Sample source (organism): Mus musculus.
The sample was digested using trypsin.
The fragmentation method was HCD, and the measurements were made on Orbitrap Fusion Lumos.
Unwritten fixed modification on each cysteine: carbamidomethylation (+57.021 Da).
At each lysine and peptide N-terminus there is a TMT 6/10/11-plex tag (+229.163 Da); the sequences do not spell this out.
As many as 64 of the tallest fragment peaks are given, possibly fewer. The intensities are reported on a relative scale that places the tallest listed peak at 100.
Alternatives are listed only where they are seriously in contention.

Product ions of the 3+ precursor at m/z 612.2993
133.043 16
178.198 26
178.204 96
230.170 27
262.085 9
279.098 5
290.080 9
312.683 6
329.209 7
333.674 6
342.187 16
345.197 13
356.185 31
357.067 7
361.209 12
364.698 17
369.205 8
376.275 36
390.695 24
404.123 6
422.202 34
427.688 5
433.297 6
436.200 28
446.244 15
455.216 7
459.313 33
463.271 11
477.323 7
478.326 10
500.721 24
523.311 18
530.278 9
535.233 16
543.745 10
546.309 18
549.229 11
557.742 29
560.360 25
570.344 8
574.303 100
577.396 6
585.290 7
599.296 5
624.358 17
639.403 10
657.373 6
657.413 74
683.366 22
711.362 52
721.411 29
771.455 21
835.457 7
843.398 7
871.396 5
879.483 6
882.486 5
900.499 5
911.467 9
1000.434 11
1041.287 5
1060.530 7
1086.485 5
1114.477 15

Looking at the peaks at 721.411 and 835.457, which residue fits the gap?
The spacing of 114.046 matches asparagine (N), whose residue mass is 114.043.

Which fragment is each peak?
  133.04 immonium C(cam)
  230.17 tag ion
  262.09 int CE-CO
  290.08 int CE
  312.68 y3++
  329.21 y4-CH4SO++
  345.20 b1
  356.19 b4++
  361.21 y4++
  376.28 y1
  404.12 int CEN
  427.69 b5-NH3++
  436.20 b5++
  446.24 b2
  459.31 y2-CH4SO
  500.72 b6++
  523.31 y2
  546.31 a3
  549.23 b7-NH3++
  557.74 b7++
  560.36 y3-CH4SO
  574.30 b3
  624.36 y3
  657.41 y4-CH4SO
  683.37 a4
  711.36 b4
  721.41 y4
  771.46 y5-CH4SO
  835.46 y5
  843.40 a5
  871.40 b5
  900.50 y6-CH4SO
  1000.43 b6
  1060.53 y7-CH4SO
  1086.49 a7
  1114.48 b7

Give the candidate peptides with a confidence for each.
1) DTQHCENPTM(ox)K - secure

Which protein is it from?
Protein FAM13A (Fam13a, Q8BGI4), residues 194 to 204.